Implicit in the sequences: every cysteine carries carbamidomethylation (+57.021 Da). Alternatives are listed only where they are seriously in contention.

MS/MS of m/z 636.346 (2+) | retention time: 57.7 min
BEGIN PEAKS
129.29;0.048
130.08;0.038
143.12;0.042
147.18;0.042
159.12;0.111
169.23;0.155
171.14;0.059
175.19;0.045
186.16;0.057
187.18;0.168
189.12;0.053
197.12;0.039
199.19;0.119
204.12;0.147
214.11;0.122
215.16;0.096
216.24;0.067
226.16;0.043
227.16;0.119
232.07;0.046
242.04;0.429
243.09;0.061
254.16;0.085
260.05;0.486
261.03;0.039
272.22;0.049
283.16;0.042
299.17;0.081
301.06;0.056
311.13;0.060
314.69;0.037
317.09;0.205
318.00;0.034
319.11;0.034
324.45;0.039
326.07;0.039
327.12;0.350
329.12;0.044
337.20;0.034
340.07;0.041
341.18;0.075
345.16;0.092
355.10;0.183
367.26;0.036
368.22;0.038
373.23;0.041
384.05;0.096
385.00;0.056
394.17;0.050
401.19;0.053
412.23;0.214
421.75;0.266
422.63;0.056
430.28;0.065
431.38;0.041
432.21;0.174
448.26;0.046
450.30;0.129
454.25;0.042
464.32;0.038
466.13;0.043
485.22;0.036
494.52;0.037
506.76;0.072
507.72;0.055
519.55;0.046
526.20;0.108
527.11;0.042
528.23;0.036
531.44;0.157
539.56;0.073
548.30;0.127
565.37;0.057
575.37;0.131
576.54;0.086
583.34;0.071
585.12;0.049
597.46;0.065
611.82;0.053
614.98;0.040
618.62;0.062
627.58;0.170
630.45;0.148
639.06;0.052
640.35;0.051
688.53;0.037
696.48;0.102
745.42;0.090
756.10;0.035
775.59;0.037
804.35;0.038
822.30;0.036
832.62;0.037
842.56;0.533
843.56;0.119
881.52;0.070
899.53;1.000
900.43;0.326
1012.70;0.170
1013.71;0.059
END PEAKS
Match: TGTIGPDVVDIGK, confident, 99%
PTMs: none
Chemical formula: C55H94N14O20
Cleavages seen: 11 of 12
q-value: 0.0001
Observed mass: 1270.677 Da
Order not fixed by the main ion series: T1-G2
Peak annotations:
  147.18 y1
  159.12 b2
  186.16 y2-H2O
  187.18 y2-NH3
  204.12 y2
  232.07 a3
  242.04 b3-H2O
  260.05 b3
  299.17 y3-H2O
  317.09 y3
  345.16 a4
  355.10 b4-H2O
  412.23 b5-H2O
  421.75 y8++
  430.28 b5
  432.21 y4
  450.30 y9++
  531.44 y5
  627.58 parent-H2O++
  630.45 y6
  745.42 y7
  842.56 y8
  843.56 y8 isotope
  881.52 y9-H2O
  899.53 y9
  900.43 y9 isotope
  1012.70 y10
  1013.71 y10 isotope

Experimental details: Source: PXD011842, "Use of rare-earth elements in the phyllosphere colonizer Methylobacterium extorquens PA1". Taxonomy: Methylorubrum extorquens PA1. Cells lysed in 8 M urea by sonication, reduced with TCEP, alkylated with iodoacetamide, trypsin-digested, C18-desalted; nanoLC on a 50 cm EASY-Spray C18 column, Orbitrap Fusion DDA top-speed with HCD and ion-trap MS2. The sample: strain: PA1; material: bacterial cells; setting: in planta (Arabidopsis thaliana phyllosphere). The digesting enzyme was trypsin. Acquired on Orbitrap Fusion with HCD. MS2 resolution: low (0.5 m/z tolerance).